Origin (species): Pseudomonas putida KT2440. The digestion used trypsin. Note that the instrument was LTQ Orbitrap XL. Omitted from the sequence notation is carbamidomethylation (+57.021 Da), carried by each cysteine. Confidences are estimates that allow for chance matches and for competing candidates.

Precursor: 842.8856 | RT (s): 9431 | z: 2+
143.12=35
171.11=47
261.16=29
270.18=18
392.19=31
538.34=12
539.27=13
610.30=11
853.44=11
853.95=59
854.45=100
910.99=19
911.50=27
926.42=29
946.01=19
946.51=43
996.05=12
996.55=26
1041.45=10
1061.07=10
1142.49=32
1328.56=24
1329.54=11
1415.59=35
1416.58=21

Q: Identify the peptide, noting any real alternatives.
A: GIVSGETDGMQAFMGGK - 99%

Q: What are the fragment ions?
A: 143.12 a2; 171.11 b2; 261.16 y3; 270.18 b3; 392.19 y4; 539.27 y5; 610.30 y6; 926.42 y9; 1041.45 y10; 1142.49 y11; 1328.56 y13; 1415.59 y14